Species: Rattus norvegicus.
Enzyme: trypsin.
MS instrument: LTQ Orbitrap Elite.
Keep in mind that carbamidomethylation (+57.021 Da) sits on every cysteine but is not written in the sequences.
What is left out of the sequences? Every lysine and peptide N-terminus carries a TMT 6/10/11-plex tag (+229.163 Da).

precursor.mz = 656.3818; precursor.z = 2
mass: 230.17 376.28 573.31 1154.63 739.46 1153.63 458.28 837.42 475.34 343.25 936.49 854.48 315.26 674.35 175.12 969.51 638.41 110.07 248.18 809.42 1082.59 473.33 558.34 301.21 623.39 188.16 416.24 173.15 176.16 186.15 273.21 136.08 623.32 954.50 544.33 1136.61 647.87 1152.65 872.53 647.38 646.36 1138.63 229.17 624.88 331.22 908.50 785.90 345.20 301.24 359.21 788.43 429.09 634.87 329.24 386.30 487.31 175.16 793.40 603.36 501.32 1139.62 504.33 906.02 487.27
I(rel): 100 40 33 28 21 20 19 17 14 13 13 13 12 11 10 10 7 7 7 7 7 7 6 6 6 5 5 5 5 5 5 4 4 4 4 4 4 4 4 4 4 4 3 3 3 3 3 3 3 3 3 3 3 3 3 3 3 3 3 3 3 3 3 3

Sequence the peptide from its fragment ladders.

The precursor sits at m/z 656.3818 with charge 2+, so the neutral mass is 1310.749 Da.

y ions in order from the C-terminus, measured from water plus a proton (19.018):
y1 376.28: +357.26 = K(+229.16)
y2 475.34: +99.06 = V
y3 638.41: +163.07 = Y
y4 739.46: +101.05 = T
y5 854.48: +115.02 = D
y6 969.51: +115.03 = D
Intact peptide (MH+) less the final y ion: 342.25 = L/I with the terminal +229.16

b fragments, read from the N-terminus, starting with one proton (1.007):
b1 343.25: +342.24 = L/I with the terminal +229.16
b2 458.28: +115.03 = D
b3 573.31: +115.03 = D
b4 674.35: +101.04 = T
b5 837.42: +163.07 = Y
b6 936.49: +99.07 = V
The gap from the last b ion to the whole peptide (MH+, less water) is 357.26, which corresponds to K(+229.16)

The match is the peptide LDDTYVK. Its calculated mass is 1310.749 Da. The steps do not tell L from I, so the letters chosen there are not shown by the ladders.

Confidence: very strong
Assigned peaks:
| m/z | ion |
|---|---|
| 376.28 | y1 +K |
| 475.34 | y2 +V |
| 638.41 | y3 +Y |
| 739.46 | y4 +T |
| 854.48 | y5 +D |
| 969.51 | y6 +D |
| 343.25 | b1 +L |
| 458.28 | b2 +D |
| 573.31 | b3 +D |
| 674.35 | b4 +T |
| 837.42 | b5 +Y |
| 936.49 | b6 +V |
| 315.26 | a1 |
| 646.36 | a4 |
| 809.42 | a5 |
| 908.50 | a6 |
| 647.38 | precursor-H2O²⁺ |
| 647.87 | precursor-NH3²⁺ |
| 136.08 | Y immonium |
| 230.17 | cleaved tag |